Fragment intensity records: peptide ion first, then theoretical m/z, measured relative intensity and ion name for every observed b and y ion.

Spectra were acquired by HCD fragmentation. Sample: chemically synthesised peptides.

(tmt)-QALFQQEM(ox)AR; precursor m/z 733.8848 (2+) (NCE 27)
175.119 -- 60 y1
246.156 -- 20 y2
358.229 -- 100 b1
393.191 -- 20 y3
429.266 -- 80 b2
542.350 -- 80 b3
689.418 -- 60 b4
817.477 -- 60 b5
925.420 -- 20 y7
945.536 -- 40 b6
1038.504 -- 20 y8
1074.578 -- 60 b7
1109.541 -- 60 y9

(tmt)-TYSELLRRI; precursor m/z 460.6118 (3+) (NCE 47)
132.102 -- 7 y1
222.656 -- 5 y3^2+
279.198 -- 32 y4^2+
288.203 -- 21 y2
331.218 -- 100 b1
335.740 -- 6 y5^2+
444.304 -- 5 y3
494.281 -- 64 b2
557.388 -- 5 y4
581.313 -- 44 b3
710.356 -- 31 b4

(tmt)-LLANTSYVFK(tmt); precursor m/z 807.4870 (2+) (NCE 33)
343.254 -- 100 b1
376.276 -- 58 y1
456.338 -- 75 b2
523.344 -- 74 y2
527.375 -- 49 b3
622.413 -- 33 y3
641.418 -- 30 b4
742.466 -- 24 b5
785.476 -- 44 y4
829.498 -- 26 b6
872.508 -- 34 y5
973.556 -- 26 y6
992.561 -- 27 b7
1087.599 -- 38 y7
1091.630 -- 36 b8
1158.636 -- 46 y8
1238.698 -- 13 b9
1271.720 -- 40 y9